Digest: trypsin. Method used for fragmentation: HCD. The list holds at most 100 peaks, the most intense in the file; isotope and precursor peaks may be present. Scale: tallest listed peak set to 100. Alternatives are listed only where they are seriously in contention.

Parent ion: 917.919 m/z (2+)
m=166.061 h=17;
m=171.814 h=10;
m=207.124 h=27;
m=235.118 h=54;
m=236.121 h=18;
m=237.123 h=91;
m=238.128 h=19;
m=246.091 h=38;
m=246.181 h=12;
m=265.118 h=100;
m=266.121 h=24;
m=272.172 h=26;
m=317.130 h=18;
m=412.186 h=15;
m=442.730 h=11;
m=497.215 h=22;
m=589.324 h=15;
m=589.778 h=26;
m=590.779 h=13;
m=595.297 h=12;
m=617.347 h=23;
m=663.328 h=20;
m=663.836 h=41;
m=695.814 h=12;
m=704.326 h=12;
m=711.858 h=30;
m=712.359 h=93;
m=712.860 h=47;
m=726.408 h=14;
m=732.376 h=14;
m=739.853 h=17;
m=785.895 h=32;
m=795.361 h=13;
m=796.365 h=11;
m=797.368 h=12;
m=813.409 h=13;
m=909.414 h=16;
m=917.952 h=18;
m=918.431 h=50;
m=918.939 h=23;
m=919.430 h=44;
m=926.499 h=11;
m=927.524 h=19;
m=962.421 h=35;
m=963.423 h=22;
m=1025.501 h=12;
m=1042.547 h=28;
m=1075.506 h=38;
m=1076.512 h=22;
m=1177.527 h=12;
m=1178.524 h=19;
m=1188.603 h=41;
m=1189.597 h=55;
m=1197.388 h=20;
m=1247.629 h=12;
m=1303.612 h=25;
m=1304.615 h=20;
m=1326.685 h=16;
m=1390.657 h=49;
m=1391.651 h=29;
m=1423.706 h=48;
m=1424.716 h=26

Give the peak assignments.
b2+ at 246.09, y2+ at 272.17, b3+ at 317.13, y5+ at 617.35, y6+ at 732.38, parent-NH3++ at 909.41, y8+ at 962.42, y8+ M+1 at 963.42, y9+ at 1075.51, y9+ M+1 at 1076.51, y10+ at 1188.60, y10+ M+1 at 1189.60, y11+ at 1303.61, y11+ M+1 at 1304.62, y12+ at 1390.66, y12+ M+1 at 1391.65

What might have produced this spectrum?
MNAQSDIIDDDMLTPR
Confidence: high, 99%

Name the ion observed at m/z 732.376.
Ion y6+ is the peak at m/z 732.376: the last 6 residues (DMLTPR), charge 1+.

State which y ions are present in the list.
y2, y5, y6, y8, y9, y10, y11 and y12.

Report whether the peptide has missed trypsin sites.
No site was missed.